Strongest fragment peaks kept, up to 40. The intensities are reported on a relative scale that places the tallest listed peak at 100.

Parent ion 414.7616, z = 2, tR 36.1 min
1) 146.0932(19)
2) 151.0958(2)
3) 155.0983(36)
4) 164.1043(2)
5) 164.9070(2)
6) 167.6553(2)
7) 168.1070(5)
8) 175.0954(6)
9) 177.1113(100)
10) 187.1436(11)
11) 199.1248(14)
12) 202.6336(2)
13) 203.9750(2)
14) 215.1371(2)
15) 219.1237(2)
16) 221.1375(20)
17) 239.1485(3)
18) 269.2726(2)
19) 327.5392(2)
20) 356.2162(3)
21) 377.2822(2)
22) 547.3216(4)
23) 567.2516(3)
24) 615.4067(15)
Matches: unassigned
Neutral mass: 827.509 Da

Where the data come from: The sample is from Arabidopsis thaliana. Proteolytic enzyme: trypsin.